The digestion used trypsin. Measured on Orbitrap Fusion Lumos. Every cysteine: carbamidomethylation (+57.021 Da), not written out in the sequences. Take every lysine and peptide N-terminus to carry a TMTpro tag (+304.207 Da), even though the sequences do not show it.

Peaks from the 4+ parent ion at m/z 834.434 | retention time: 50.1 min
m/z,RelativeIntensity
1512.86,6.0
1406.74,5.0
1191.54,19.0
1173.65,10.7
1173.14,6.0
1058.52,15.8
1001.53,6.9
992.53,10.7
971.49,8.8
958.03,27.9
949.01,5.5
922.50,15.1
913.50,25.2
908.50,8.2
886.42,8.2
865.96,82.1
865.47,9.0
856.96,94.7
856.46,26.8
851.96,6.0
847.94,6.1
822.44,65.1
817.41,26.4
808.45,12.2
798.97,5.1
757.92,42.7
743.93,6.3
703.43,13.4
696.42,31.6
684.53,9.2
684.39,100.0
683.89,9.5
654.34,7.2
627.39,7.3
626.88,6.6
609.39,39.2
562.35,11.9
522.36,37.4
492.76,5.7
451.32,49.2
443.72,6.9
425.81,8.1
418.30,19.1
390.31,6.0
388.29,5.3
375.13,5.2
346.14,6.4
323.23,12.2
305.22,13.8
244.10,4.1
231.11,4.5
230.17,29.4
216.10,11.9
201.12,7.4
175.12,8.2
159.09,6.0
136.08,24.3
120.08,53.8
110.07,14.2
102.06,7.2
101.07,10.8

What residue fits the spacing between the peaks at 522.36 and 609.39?
Spacing 87.03 -> serine (S), residue mass 87.03.

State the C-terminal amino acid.
Lysine (K)

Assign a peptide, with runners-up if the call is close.
  IKSGEEDFESLASQFSDCSSAK: 99%

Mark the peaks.
| m/z | ion |
|---|---|
| 101.07 | Q immonium |
| 102.06 | E immonium |
| 120.08 | F immonium |
| 201.12 | int. SL |
| 216.10 | int. SQ |
| 305.22 | tag ion |
| 390.31 | a1 |
| 418.30 | b1 |
| 425.81 | b2++ |
| 451.32 | y1 |
| 522.36 | y2 |
| 562.35 | b5++ |
| 609.39 | y3 |
| 626.88 | b6++ |
| 684.39 | b7++ |
| 696.42 | y4 |
| 757.92 | b8++ |
| 822.44 | b9++ |
| 856.46 | y5 |
| 856.96 | b10-H2O++ |
| 865.96 | b10++ |
| 913.50 | b11-H2O++ |
| 922.50 | b11++ |
| 949.01 | b12-H2O++ |
| 958.03 | b12++ |
| 971.49 | y6 |
| 992.53 | b13-H2O++ |
| 1001.53 | b13++ |
| 1058.52 | y7 |

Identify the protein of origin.
Peptidyl-prolyl cis-trans isomerase NIMA-interacting 1 (Pin1, Q9QUR7), residues 98 to 119 (shared; other genes: 1).

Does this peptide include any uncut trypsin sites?
1; cleavage was missed after K2.

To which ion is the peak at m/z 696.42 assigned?
m/z 696.42 is due to y4, that is, the last 4 residues (SSAK), charge 1+.

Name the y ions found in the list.
y1, y2, y3, y4, y5, y6 and y7.